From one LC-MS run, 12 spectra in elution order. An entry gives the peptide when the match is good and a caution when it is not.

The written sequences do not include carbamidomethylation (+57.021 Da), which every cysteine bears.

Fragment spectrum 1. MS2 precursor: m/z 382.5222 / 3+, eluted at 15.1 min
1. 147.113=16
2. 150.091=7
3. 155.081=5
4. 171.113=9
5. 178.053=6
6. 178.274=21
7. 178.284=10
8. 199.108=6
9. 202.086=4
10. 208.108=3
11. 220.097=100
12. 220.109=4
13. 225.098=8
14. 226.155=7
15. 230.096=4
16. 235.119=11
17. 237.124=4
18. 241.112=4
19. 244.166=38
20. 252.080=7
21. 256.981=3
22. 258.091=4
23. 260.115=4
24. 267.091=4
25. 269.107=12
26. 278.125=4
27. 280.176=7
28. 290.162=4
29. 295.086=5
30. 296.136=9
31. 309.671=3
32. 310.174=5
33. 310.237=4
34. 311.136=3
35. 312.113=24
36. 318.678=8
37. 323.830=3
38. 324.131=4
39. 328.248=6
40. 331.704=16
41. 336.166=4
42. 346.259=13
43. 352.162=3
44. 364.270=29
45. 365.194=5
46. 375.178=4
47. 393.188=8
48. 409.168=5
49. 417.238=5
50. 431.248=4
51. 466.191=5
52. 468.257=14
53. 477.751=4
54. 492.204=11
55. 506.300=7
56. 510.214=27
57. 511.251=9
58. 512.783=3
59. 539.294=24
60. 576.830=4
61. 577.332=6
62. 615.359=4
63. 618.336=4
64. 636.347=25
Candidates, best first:
- (carb)-MHPTPASHPK - high, 85%
Precursor mass error: +0.0 ppm
Backbone bonds with an ion: 7 of 9
Neutral mass: 1144.545 Da
Annotated peaks: 147.113 y1, 226.155 y2-H2O, 244.166 y2, 278.125 internal ASH-H2O, 296.136 internal ASH, 309.671 y6-H2O^2, 312.113 b2, 318.678 y6^2, 336.166 internal HPT, 393.188 internal PASH, 409.168 b3, 468.257 y4, 492.204 b4-H2O, 510.214 b4, 539.294 y5, 618.336 y6-H2O, 636.347 y6

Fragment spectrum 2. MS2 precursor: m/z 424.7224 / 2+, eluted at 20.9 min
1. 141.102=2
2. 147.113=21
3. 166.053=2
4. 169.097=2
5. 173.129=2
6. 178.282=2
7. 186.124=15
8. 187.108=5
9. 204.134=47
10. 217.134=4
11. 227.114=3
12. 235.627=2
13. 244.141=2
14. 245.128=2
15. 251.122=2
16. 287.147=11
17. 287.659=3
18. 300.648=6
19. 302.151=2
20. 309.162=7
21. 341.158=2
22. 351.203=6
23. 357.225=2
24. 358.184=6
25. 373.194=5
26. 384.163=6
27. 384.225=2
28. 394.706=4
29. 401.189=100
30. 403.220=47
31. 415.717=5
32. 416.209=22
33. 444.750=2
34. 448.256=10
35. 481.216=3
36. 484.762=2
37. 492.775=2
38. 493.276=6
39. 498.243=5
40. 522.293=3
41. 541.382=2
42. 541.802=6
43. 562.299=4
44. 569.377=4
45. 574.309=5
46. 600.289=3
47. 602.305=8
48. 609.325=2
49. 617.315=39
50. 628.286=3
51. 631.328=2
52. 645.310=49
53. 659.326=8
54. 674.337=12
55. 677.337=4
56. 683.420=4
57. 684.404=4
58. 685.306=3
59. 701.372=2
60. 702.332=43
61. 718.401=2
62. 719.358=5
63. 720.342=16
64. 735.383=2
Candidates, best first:
- (carb)-SRNPFGK - high, 90%
Precursor mass error: +0.2 ppm
Backbone bonds with an ion: 6 of 6
Neutral mass: 847.430 Da
Annotated peaks: 147.113 y1, 186.124 y2-H2O, 187.108 y2-NH3, 204.134 y2, 217.134 internal PF-CO, 245.128 internal PF, 287.147 b2, 302.151 internal PFG, 351.203 y3, 373.194 a3, 384.163 b3-NH3, 401.189 b3, 415.717 prec-H2O^2, 416.209 prec-NH3^2, 448.256 y4, 481.216 b4-NH3, 498.243 b4, 562.299 y5, 617.315 a5, 628.286 b5-NH3, 645.310 b5, 674.337 a6, 685.306 b6-NH3, 701.372 y6-NH3, 702.332 b6, 718.401 y6

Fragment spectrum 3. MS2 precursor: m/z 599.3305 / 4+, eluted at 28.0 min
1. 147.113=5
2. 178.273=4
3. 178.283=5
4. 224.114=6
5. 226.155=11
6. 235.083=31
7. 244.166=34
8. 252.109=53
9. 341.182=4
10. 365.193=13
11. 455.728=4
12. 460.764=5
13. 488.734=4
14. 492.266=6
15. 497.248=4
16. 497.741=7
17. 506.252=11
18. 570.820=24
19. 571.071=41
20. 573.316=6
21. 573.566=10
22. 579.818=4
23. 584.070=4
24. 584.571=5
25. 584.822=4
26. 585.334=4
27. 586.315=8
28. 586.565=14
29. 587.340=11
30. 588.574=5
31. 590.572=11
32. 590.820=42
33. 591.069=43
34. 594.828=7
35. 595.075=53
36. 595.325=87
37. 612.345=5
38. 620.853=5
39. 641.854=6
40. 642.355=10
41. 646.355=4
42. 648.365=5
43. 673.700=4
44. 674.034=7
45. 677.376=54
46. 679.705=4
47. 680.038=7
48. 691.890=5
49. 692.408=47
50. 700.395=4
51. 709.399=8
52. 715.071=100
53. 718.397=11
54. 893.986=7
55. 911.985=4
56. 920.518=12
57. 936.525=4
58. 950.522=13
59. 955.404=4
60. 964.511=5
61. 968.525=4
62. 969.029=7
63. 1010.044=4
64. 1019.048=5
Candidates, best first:
- NHISSRNTTPLPRPPPGLTNPK - very high, 99%
Precursor mass error: +0.0 ppm
Backbone bonds with an ion: 13 of 21
Neutral mass: 2393.293 Da
Annotated peaks: 147.113 y1, 224.114 a2, 226.155 y2-H2O, 235.083 b2-NH3, 244.166 y2, 252.109 b2, 341.182 y3-NH3, 365.193 b3, 455.728 b8^2, 460.764 y9^2, 492.266 b13^3, 497.248 b9-H2O^2, 497.741 b9-NH3^2, 506.252 b9^2, 570.820 y21^4, 571.071 y21^4 iso1, 587.340 y11^2, 594.828 prec-H2O^4, 595.075 prec-NH3^4, 595.325 prec-NH3^4 iso1, 648.365 y18^3, 677.376 y19^3, 679.705 b19^3, 680.038 b19^3 iso1, 692.408 y13^2, 715.071 y20^3, 911.985 b17^2, 920.518 y9, 968.525 b18^2, 969.029 b18^2 iso1, 1010.044 b19-H2O^2, 1019.048 b19^2

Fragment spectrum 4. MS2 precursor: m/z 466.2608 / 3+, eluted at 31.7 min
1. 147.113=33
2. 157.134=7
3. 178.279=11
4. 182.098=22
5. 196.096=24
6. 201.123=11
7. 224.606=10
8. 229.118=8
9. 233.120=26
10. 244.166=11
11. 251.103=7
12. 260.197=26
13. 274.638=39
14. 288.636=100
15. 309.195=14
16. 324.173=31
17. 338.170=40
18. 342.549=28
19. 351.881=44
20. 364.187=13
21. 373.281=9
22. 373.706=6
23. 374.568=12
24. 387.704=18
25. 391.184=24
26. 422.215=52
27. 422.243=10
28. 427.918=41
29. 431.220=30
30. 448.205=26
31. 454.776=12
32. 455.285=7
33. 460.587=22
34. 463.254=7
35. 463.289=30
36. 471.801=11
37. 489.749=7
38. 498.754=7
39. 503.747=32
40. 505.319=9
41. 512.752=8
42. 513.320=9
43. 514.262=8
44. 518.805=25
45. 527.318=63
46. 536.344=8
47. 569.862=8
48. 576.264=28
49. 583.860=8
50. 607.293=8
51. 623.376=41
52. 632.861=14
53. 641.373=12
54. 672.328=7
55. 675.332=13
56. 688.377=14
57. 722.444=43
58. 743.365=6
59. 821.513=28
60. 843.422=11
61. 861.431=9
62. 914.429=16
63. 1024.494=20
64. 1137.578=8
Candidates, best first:
- RN(-nh3)HGQVVSYLLK - moderate, 70%
Neutral mass: 1395.761 Da
Annotated peaks: 147.113 y1, 196.096 b3^2, 224.606 b4^2, 251.103 internal SY, 260.197 y2, 288.636 b5^2, 338.170 b6^2, 364.187 internal SYL, 373.281 y3, 387.704 b7^2, 391.184 b3, 422.215 b8-H2O^2, 431.220 b8^2, 448.205 b4, 460.587 prec-NH3^3, 463.254 internal VSYL, 503.747 b9-H2O^2, 512.752 b9^2, 536.344 y4, 576.264 b5, 623.376 y5, 675.332 b6, 722.444 y6, 821.513 y7, 843.422 b8-H2O, 861.431 b8, 1024.494 b9, 1137.578 b10

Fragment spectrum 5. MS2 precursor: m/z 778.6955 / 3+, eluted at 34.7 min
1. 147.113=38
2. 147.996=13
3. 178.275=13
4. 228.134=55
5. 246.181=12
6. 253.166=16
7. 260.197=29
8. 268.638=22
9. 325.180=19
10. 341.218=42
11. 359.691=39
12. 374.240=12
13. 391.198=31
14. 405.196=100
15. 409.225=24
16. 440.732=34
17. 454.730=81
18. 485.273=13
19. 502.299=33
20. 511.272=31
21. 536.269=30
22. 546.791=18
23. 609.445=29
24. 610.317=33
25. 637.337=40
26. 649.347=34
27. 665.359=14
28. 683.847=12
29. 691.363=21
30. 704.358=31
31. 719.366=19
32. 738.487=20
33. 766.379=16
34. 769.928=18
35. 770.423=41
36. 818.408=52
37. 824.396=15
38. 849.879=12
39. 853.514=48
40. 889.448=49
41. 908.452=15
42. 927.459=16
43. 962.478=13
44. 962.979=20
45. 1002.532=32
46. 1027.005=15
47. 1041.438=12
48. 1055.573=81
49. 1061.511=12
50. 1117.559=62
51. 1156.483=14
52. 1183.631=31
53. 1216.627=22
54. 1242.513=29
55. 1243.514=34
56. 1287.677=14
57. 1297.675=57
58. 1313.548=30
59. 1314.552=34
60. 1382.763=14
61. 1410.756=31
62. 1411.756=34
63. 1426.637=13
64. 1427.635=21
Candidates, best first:
- (carb)-RQAHLCVLASNCDEPMYVK - low, 55%
Neutral mass: 2333.065 Da
Annotated peaks: 147.113 y1, 246.181 y2, 268.638 b4^2, 325.180 b5^2, 405.196 b6^2, 454.730 b7^2, 511.272 b8^2, 536.269 b4, 546.791 b9^2, 637.337 y5, 649.347 b5, 766.379 y6, 908.452 b7, 1041.438 y8, 1242.513 y10, 1243.514 y10 iso1, 1313.548 y11, 1314.552 y11 iso1, 1426.637 y12, 1427.635 y12 iso1

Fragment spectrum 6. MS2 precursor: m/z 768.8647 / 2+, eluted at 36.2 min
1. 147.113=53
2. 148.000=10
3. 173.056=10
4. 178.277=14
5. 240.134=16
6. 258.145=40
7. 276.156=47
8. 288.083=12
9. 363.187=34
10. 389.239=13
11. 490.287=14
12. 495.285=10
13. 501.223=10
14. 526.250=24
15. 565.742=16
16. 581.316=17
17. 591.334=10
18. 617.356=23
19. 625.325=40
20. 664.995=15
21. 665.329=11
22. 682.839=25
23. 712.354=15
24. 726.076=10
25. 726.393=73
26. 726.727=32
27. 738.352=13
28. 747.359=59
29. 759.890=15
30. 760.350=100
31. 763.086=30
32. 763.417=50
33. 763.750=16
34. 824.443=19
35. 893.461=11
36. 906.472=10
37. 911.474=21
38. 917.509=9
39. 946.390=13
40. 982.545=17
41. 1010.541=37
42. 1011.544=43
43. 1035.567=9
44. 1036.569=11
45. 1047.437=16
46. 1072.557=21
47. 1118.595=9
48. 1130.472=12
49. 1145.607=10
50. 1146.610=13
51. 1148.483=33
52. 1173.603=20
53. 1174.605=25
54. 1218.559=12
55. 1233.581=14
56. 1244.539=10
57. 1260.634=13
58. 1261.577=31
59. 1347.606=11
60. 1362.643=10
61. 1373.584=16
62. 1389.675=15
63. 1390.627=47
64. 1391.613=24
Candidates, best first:
- (carb)-EDMEERITTLEK - high, 90%
Precursor mass error: +0.7 ppm
Backbone bonds with an ion: 9 of 11
Neutral mass: 1535.715 Da
Annotated peaks: 147.113 y1, 173.056 b1, 258.145 y2-H2O, 276.156 y2, 288.083 b2, 389.239 y3, 490.287 y4, 495.285 y8^2, 565.742 b9-H2O^2, 591.334 y5, 625.325 y10^2, 682.839 y11^2, 760.350 prec-NH3^2, 946.390 b7, 1047.437 b8, 1118.595 y9, 1130.472 b9-H2O, 1148.483 b9, 1233.581 a10, 1244.539 b10-NH3, 1261.577 b10, 1373.584 b11-NH3, 1390.627 b11

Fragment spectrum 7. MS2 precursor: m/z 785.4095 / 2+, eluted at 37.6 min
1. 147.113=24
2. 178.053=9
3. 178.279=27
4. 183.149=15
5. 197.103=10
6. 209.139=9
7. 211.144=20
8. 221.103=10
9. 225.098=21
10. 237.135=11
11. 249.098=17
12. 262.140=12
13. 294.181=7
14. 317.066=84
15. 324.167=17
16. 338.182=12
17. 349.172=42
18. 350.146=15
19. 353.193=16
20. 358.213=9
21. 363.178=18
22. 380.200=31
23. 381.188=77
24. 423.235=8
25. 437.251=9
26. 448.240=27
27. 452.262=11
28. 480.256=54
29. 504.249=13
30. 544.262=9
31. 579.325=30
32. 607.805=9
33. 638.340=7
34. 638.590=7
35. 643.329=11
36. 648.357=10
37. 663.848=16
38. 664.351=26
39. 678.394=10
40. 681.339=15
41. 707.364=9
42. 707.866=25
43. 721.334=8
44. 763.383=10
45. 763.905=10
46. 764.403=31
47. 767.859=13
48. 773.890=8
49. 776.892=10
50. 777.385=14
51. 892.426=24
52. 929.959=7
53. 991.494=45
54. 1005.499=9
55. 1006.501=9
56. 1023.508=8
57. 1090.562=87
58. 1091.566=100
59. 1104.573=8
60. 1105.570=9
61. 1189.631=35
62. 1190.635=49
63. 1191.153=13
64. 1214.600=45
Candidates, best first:
- (carb)-ISHVVVEDTVVSDK - high, 85%
Precursor mass error: -0.1 ppm
Backbone bonds with an ion: 13 of 13
Taxon: Homo sapiens
Neutral mass: 1568.804 Da
Annotated peaks: 147.113 y1, 197.103 internal SH-CO, 209.139 internal HV-CO, 225.098 internal SH, 237.135 internal HV, 262.140 y2, 324.167 internal SHV, 349.172 y3, 353.193 a3, 363.178 b3-H2O, 381.188 b3, 423.235 internal SHVV, 448.240 y4, 452.262 a4, 480.256 b4, 579.325 b5, 648.357 y6, 663.848 y12^2, 678.394 b6, 707.364 y13^2, 763.383 y7, 776.892 prec-NH3^2, 892.426 y8, 991.494 y9, 1005.499 b9-H2O, 1006.501 b9-H2O iso1, 1023.508 b9, 1090.562 y10, 1091.566 y10 iso1, 1104.573 b10-H2O, 1105.570 b10-H2O iso1, 1189.631 y11, 1190.635 y11 iso1

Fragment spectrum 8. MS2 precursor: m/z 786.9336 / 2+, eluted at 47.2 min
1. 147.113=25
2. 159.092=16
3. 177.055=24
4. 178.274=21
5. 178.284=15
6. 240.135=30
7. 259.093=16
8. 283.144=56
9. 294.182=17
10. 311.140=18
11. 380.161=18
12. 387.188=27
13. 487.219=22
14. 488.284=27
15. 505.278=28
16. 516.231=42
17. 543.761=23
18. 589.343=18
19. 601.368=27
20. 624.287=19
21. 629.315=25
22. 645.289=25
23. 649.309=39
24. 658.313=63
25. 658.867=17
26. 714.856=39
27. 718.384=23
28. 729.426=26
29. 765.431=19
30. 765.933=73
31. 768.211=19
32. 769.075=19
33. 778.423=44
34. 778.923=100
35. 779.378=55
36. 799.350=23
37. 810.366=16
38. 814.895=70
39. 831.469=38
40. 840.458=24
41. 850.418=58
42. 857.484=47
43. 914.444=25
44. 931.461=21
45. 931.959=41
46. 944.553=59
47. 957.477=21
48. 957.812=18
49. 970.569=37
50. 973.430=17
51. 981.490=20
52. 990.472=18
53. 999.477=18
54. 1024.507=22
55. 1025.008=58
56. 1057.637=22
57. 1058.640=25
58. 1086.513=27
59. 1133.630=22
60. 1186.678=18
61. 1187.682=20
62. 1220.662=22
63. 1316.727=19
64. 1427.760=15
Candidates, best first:
- (carb)-TLEEILLERASQK - high, 90%
Precursor mass error: +0.5 ppm
Backbone bonds with an ion: 7 of 12
Neutral mass: 1571.853 Da
Annotated peaks: 147.113 y1, 240.135 b2-H2O, 387.188 b3, 516.231 b4, 589.343 y5, 629.315 b5, 718.384 y6, 778.423 prec-NH3^2, 831.469 y7, 944.553 y8, 1057.637 y9, 1058.640 y9 iso1, 1186.678 y10, 1187.682 y10 iso1

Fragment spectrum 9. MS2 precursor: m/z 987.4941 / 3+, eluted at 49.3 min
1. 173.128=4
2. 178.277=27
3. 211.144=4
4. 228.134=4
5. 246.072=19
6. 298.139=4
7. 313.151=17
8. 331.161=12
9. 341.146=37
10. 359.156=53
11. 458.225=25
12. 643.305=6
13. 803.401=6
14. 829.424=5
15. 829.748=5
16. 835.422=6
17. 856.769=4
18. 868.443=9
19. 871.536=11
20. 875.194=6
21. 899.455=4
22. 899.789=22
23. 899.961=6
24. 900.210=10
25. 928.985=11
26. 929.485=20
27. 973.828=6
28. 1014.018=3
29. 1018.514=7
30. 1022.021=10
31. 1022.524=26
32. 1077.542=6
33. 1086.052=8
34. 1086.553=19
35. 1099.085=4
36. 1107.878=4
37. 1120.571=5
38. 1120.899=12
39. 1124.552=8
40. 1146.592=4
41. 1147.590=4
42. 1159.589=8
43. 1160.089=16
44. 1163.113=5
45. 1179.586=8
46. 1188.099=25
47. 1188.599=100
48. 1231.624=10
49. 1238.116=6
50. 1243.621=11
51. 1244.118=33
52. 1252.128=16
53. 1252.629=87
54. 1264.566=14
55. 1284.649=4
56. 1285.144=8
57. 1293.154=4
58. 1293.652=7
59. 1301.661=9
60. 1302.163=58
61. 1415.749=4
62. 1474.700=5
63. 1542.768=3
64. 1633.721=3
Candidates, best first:
- (carb)-DSIVQGFQWGTREGPLCDELIRNVK - very low, 35%
Neutral mass: 2959.460 Da
Annotated peaks: 246.072 b2, 331.161 a3, 341.146 b3-H2O, 359.156 b3, 458.225 b4, 643.305 b6, 871.536 y7, 928.985 y16^2, 929.485 y16^2 iso1, 1022.021 y17^2, 1077.542 y18-NH3^2, 1086.052 y18^2, 1086.553 y18^2 iso1, 1146.592 y9, 1147.590 y9 iso1, 1159.589 y19^2, 1160.089 y19^2 iso1, 1179.586 y20-NH3^2, 1188.099 y20^2, 1243.621 y21-NH3^2, 1252.128 y21^2, 1293.154 y22-NH3^2, 1293.652 y22-NH3^2 iso1, 1301.661 y22^2

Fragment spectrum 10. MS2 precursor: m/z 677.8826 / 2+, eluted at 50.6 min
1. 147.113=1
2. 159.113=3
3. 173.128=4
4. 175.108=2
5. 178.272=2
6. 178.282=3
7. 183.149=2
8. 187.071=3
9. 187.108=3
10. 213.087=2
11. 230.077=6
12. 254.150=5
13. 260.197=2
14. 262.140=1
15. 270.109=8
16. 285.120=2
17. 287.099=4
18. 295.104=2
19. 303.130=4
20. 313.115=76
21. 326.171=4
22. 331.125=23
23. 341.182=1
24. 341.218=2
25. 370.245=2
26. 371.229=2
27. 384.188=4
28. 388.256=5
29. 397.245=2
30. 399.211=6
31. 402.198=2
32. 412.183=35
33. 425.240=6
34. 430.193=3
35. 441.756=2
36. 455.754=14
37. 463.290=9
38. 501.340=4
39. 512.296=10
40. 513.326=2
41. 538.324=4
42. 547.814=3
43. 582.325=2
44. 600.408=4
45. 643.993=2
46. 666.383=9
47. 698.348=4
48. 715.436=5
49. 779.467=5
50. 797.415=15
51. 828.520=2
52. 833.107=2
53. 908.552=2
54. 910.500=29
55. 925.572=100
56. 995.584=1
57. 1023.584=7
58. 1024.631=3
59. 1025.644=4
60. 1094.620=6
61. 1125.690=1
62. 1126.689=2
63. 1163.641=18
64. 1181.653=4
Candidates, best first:
- (carb)-GETVPLDVLQIK - high, 85%
Precursor mass error: +0.2 ppm
Backbone bonds with an ion: 10 of 11
Neutral mass: 1353.751 Da
Annotated peaks: 147.113 y1, 230.077 b2, 260.197 y2, 303.130 a3, 313.115 b3-H2O, 326.171 internal PLD, 331.125 b3, 341.218 internal VLQ, 370.245 y3-H2O, 371.229 y3-NH3, 388.256 y3, 402.198 a4, 412.183 b4-H2O, 425.240 internal VPLD, 430.193 b4, 463.290 y8^2, 501.340 y4, 538.324 internal PLDVL, 600.408 y5, 666.383 internal PLDVLQ, 715.436 y6, 828.520 y7, 908.552 y8-NH3, 925.572 y8, 1125.690 y10

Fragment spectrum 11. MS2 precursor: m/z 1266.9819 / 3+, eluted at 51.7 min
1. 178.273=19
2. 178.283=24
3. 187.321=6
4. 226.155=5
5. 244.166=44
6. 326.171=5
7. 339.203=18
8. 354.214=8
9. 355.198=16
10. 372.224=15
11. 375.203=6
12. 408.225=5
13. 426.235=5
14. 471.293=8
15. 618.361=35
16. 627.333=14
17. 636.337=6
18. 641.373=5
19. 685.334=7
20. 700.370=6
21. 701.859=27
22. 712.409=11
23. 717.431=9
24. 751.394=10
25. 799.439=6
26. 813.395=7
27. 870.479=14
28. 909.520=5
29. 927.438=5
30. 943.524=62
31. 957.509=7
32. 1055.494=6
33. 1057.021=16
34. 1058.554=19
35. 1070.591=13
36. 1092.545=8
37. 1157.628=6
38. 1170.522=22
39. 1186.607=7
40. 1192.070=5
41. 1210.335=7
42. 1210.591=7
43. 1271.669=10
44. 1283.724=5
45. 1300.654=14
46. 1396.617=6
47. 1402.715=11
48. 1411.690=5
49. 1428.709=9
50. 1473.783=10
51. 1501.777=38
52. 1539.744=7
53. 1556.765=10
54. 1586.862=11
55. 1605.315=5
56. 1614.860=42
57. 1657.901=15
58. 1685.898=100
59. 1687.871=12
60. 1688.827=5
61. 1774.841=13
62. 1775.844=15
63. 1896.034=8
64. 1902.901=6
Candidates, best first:
- TAAARVAASASLSNMVLAPLQSMQQNQDPEVFVQPK picked at isotope +1 - very high, 99%
Backbone bonds with an ion: 25 of 35
Taxon: Homo sapiens
Neutral mass: 3797.924 Da (M+1 peak)
Annotated peaks: 226.155 y2-H2O, 244.166 y2, 326.171 internal PEV, 339.203 internal PLQ, 354.214 y3-H2O, 355.198 y3-NH3, 372.224 y3, 375.203 internal FVQ, 426.235 internal PLQS, 471.293 y4, 618.361 y5, 627.333 b14-H2O^2, 636.337 b14^2, 641.373 b7, 685.334 internal PLQSMQ, 700.370 internal PEVFVQ, 701.859 b15^2, 712.409 b8, 717.431 y6, 751.394 b16^2, 799.439 b9, 870.479 b10, 943.524 y8, 957.509 b11, 1057.021 y18^2, 1058.554 y9, 1070.591 b12, 1092.545 y19^2, 1157.628 b13, 1186.607 y10, 1271.669 b14, 1300.654 y11, 1402.715 b15, 1411.690 y12-NH3, 1428.709 y12, 1473.783 a16, 1501.777 b16, 1539.744 y13-NH3, 1556.765 y13, 1586.862 a17, 1614.860 b17, 1657.901 a18, 1685.898 b18, 1774.841 y15, 1775.844 y15 iso1, 1896.034 b20, 1902.901 y16

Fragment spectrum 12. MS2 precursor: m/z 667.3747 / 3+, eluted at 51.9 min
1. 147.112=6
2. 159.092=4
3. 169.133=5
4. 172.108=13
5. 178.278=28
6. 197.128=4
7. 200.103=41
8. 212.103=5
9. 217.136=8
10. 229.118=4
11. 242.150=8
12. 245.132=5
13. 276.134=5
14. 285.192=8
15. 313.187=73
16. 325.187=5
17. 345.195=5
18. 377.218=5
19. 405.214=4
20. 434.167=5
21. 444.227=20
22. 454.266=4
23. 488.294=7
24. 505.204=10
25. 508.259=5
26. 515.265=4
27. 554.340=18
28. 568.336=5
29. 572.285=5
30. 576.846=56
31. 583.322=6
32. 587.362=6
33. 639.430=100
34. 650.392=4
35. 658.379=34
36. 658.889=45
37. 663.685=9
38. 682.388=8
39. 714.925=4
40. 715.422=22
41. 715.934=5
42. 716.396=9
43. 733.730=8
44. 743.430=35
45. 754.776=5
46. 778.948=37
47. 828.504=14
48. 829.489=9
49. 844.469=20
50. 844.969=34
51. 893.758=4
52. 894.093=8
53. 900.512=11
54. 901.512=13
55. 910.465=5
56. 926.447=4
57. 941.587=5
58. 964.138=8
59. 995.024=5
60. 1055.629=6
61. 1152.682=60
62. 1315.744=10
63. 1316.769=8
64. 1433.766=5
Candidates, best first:
- (carb)-GVLMAGLYPNLIQVRQGK - high, 90%
Precursor mass error: -0.7 ppm
Backbone bonds with an ion: 14 of 17
Neutral mass: 1999.102 Da
Annotated peaks: 147.112 y1, 172.108 a2, 200.103 b2, 212.103 internal PN, 217.136 internal LM-CO, 242.150 internal IQ, 245.132 internal LM, 285.192 a3, 313.187 b3, 325.187 internal PNL, 405.214 internal AGLY, 444.227 b4, 488.294 y4, 515.265 b5, 568.336 y10-NH3^2, 572.285 b6, 576.846 y10^2, 587.362 y5, 658.379 y11^2, 714.925 y12^2, 715.422 y6, 743.430 y13^2, 778.948 y14^2, 828.504 y7, 844.469 y15^2, 844.969 y15^2 iso1, 941.587 y8, 1055.629 y9, 1152.682 y10, 1315.744 y11

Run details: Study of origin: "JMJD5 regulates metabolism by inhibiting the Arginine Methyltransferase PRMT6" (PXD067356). Species listed for the study: Homo sapiens and Mus musculus. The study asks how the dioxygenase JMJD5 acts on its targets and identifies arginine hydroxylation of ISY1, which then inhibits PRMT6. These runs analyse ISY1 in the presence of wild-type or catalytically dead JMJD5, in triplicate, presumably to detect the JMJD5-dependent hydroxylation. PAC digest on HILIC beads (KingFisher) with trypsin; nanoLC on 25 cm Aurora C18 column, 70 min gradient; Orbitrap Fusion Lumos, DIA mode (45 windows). The sample: genotype: JMJD5 catalytically dead mutant. The protease here was trypsin. Fragmentation: HCD; instrument: Orbitrap Fusion Lumos.